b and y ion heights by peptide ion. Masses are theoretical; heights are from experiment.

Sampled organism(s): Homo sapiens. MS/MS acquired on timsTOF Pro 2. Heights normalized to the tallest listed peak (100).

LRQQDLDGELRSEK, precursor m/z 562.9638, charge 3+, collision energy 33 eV
270.192 ... 68 (b2); 316.690 ... 72 (y5++); 381.211 ... 66 (y6++); 398.251 ... 8 (b3); 435.227 ... 72 (b7++);
467.235 ... 28 (y8++); 519.289 ... 8 (y4); 523.777 ... 52 (y9++); 526.310 ... 100 (b4); 528.259 ... 64 (b9++);
632.373 ... 100 (y5); 641.337 ... 55 (b5); 662.852 ... 41 (b11++); 754.421 ... 34 (b6); 761.415 ... 46 (y6);
770.889 ... 51 (b13++); 818.437 ... 66 (y7); 869.448 ... 48 (b7); 926.469 ... 37 (b8); 933.464 ... 85 (y8);
1046.548 ... 26 (y9)

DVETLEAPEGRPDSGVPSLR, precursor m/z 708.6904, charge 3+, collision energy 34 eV
344.145 ... 30 (b3); 375.235 ... 34 (y3); 445.193 ... 53 (b4); 472.288 ... 64 (y4); 542.299 ... 49 (y10++);
570.810 ... 47 (y11++); 599.291 ... 41 (b11++); 628.378 ... 38 (y6); 683.857 ... 100 (y13++); 687.320 ... 27 (b6);
705.331 ... 30 (b13++); 715.410 ... 44 (y7); 719.376 ... 60 (y14++); 758.357 ... 31 (b7); 783.897 ... 34 (y15++);
840.439 ... 39 (y16++); 890.963 ... 25 (y17++); 927.489 ... 25 (y9); 955.484 ... 28 (y18++)

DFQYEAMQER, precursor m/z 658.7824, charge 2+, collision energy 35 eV
304.162 ... 49 (y2); 391.161 ... 29 (b3); 432.220 ... 55 (y3); 554.225 ... 24 (b4); 563.261 ... 35 (y4);
634.298 ... 43 (y5); 683.267 ... 31 (b5); 763.340 ... 100 (y6); 926.404 ... 79 (y7); 1054.462 ... 46 (y8)

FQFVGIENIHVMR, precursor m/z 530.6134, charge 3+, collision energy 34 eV
306.159 ... 61 (y2); 405.228 ... 44 (y3); 542.287 ... 100 (y4); 584.319 ... 48 (y10++); 593.306 ... 59 (b10++);
655.371 ... 30 (y5); 769.414 ... 54 (y6); 898.456 ... 48 (y7); 1011.540 ... 40 (y8); 1068.562 ... 52 (y9);
1167.630 ... 35 (y10)